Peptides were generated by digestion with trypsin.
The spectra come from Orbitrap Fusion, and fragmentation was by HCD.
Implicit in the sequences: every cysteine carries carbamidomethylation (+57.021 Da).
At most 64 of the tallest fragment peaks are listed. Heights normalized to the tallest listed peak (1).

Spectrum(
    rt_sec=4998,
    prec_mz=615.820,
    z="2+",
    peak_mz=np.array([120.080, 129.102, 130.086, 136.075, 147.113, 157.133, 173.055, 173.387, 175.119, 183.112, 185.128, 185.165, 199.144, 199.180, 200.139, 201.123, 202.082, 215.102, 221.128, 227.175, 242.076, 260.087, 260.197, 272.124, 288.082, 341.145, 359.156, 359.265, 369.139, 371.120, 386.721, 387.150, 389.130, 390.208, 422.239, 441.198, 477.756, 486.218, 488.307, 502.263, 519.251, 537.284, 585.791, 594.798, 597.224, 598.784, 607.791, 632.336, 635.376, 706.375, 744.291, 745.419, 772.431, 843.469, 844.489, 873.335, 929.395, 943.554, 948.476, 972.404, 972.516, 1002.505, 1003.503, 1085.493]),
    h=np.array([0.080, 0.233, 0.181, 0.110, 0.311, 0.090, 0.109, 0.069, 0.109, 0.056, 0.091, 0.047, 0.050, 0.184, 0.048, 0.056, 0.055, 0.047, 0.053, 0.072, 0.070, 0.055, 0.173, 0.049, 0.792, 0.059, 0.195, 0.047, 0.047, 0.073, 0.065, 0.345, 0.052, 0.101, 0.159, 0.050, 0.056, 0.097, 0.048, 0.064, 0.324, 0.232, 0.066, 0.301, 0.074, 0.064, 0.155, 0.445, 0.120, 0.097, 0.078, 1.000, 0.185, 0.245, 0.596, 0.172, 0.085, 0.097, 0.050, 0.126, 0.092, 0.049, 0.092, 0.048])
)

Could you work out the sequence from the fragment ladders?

Precursor neutral mass is 1229.625 Da (m/z 615.820, charge state 2+).

y ions: C-terminus first, starting mass water plus a proton (19.018):
y1 175.119: +156.101 = R
y3 390.208: +215.089 = a gap that fits N + T, or Q + S (order open)
y4 519.251: +129.043 = E
y5 632.336: +113.085 = L/I
y6 745.419: +113.083 = L/I
y7 844.489: +99.070 = V
y8 943.554: +99.065 = V
From: last y ion; to: whole peptide (MH+); difference: 287.08 = an unread stretch

b ladder, starting at 1.007 for a proton, read from the N-terminus:
b2 173.055: +172.048 = a gap that fits D + G (order open)
b3 288.082: +115.027 = D
b4 387.150: +99.068 = V
b5 486.218: +99.068 = V

These singly charged ions give only part of the sequence: [172.048 Da]DVVLLE[215.089 Da]R. L = Leu or Ile.

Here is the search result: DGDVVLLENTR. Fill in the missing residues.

- DG: calculated 172.048, observed 172.048
- NT: calculated 215.091, observed 215.089
The peptide's calculated mass is 1229.625 Da.

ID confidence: 99%
What each peak is: 175.119 [y1], 390.208 [y3], 519.251 [y4], 632.336 [y5], 745.419 [y6], 844.489 [y7], 943.554 [y8], 173.055 [b2], 288.082 [b3], 387.150 [b4], 486.218 [b5], 369.139 [b4-H2O], 260.087 [a3], 359.156 [a4], 199.144 [VV internal], 199.180 [LL-CO internal], 215.102 [DV internal], 227.175 [LL internal], 272.124 [GDV internal]